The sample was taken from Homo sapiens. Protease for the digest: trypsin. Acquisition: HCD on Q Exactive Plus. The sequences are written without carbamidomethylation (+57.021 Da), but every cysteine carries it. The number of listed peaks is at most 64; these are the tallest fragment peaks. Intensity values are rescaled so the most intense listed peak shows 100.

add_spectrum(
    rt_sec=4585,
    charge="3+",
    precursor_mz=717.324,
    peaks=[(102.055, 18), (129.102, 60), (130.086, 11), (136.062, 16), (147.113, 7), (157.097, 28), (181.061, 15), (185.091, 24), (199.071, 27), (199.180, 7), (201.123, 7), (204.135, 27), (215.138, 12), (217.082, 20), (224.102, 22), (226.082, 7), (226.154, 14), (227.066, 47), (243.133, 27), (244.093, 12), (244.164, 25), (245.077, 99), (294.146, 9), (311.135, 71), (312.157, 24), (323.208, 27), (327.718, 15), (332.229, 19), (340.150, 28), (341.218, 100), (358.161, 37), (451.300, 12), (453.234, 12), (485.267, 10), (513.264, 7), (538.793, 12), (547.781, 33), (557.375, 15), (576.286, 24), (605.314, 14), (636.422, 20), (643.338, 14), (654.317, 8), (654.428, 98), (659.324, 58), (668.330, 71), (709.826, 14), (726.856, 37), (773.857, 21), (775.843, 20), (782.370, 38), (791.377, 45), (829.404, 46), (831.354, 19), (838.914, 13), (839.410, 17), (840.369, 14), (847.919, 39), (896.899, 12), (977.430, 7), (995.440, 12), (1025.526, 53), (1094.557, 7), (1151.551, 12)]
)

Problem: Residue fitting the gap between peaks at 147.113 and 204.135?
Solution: The separation is 57.022, consistent with glycine (G) at residue mass 57.021.

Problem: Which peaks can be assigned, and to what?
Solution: 147.113: y1 +K; 204.135: y2 +G; 332.229: y3 +K; 557.375: y5 +PK; 654.428: y6 +P; 327.718: y6^2; 775.843: y13^2; 840.369: y14^2 +E; 896.899: y15^2 +L; 245.077: b2 +ED; 358.161: b3 +I; 129.102: y1-H2O; 130.086: y1-NH3; 605.314: y11-H3PO4^2; 709.826: y12-H2O^2; 726.856: y13-H3PO4^2; 791.377: y14-H3PO4^2; 831.354: y14-H2O^2; 847.919: y15-H3PO4^2; 227.066: b2-H2O; 340.150: b3-H2O; 453.234: b4-H2O; 102.055: a1; 217.082: a2; 323.208: int PPK; 451.300: int PPKK

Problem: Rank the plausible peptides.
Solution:
* EDILENEDEQNS[+79.9663]PPKKGK: 0.99

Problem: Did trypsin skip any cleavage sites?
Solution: It contains 2, located after K15 and K16.

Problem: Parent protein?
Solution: Sister chromatid cohesion protein PDS5 homolog B (PDS5B, Q9NTI5), residues 1272 to 1289.

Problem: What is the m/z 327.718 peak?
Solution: The peak at m/z 327.718 belongs to y6^2, i.e. the last 6 residues (PPKKGK), charge 2+.